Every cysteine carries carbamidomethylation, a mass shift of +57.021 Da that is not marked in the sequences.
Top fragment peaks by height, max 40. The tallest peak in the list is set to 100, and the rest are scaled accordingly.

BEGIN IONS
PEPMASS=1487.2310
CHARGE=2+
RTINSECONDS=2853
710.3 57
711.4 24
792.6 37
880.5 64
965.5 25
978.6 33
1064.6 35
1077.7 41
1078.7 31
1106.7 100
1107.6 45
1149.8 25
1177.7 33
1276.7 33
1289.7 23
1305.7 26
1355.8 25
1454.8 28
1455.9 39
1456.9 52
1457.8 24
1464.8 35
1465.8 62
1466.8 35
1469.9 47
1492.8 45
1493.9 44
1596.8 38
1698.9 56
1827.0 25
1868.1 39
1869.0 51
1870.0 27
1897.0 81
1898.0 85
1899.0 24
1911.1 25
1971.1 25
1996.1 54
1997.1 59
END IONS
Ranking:
#1 VTGAKPTHWVAQTDFNNPEAVGYLSDR: 90%
Modifications: none
Theoretical neutral mass: 2972.4417 Da
Precursor mass error: +1.9 ppm
Explained intensity: 58%
Cleavages seen: 9 of 26
Observed mass: 2972.447 Da
Ion assignments: 710.3 y6 | 711.4 y6 isotope | 792.6 b8 | 880.5 y8 | 978.6 b9 | 1077.7 b10 | 1078.7 b10 isotope | 1106.7 y10 | 1107.6 y10 isotope | 1276.7 b12 | 1492.8 b14 | 1493.9 b14 isotope | 1596.8 y14 | 1868.1 b17 | 1869.0 b17 isotope | 1897.0 y17 | 1898.0 y17 isotope | 1996.1 y18 | 1997.1 y18 isotope

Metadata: Species of origin: Cutibacterium granulosum DSM 20700. The protease used was trypsin. Spectra from Orbitrap Fusion Lumos, fragmentation method CID. MS2 resolution: low (0.5 m/z tolerance).